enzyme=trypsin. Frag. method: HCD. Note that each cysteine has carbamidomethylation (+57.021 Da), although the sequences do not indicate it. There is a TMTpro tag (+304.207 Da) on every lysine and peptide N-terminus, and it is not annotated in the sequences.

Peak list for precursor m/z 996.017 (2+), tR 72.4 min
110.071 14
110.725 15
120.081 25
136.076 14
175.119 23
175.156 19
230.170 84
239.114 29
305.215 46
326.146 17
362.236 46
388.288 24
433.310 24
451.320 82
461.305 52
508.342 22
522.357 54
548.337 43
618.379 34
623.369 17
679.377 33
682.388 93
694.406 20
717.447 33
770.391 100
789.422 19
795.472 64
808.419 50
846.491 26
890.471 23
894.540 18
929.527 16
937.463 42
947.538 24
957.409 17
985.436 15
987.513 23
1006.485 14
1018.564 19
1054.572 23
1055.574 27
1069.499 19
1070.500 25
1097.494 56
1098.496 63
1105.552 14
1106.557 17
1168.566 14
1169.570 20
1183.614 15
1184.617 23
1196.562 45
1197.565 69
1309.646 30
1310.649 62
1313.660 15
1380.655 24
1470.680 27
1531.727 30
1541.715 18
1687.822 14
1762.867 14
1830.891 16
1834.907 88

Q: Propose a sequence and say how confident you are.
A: GVSMEECVLCAK
Estimated confidence: almost certain

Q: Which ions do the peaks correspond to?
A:
- cleaved tag, 305.22
- b1, 362.24
- a2, 433.31
- y1, 451.32
- b2, 461.31
- y2, 522.36
- b3, 548.34
- b4, 679.38
- y3, 682.39
- y4, 795.47
- b5, 808.42
- y5, 894.54
- b6, 937.46
- y6, 1054.57
- y6 M+1, 1055.57
- a7, 1069.50
- b7, 1097.49
- b7 M+1, 1098.50
- a8, 1168.57
- a8 M+1, 1169.57
- y7, 1183.61
- b8, 1196.56
- b9, 1309.65

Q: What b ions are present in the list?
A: b1, b2, b3, b4, b5, b6, b7, b8 and b9.

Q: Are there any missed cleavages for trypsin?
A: The peptide contains none.